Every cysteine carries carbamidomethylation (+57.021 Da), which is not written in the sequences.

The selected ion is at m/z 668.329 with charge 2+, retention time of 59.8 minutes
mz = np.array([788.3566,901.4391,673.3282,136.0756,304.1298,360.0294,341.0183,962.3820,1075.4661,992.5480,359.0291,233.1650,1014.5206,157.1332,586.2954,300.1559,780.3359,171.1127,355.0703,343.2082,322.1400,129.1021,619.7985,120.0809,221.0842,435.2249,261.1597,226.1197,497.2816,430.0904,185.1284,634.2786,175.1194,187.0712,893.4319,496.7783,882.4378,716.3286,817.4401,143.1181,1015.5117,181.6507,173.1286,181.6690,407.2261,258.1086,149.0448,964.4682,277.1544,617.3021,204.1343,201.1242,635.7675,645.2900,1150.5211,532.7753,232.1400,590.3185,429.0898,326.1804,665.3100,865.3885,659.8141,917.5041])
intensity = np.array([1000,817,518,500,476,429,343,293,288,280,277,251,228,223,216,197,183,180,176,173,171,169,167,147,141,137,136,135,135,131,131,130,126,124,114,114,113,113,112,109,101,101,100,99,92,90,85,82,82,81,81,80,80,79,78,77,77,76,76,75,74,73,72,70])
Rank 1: ASYLLDSGGEPAR - 0.99
Formula: C57H90N16O21; Matched intensity: 39%; Bonds covered: 7 of 12; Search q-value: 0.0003; Measured neutral mass: 1334.643 Da; Order not shown by the fragments: A1-Y3, G8-E10, P11-A12
Peak annotations: 788.3566 y8, 901.4391 y9, 673.3282 y7, 136.0756 imm Y, 304.1298 b3-H2O, 1014.5206 y10, 586.2954 y6, 343.2082 y3, 322.1400 b3, 435.2249 b4, 175.1194 y1, 326.1804 y3-NH3, 659.8141 precursor-NH3 2+

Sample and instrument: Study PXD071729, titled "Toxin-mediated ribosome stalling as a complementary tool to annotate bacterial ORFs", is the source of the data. The sample comes from Mycobacterium tuberculosis H37Rv. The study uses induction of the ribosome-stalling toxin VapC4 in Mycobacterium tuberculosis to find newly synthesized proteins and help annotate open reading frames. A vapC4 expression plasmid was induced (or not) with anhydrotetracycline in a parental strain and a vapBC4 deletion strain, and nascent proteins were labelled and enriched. Digestion enzyme: trypsin. Source instrument: Orbitrap Eclipse.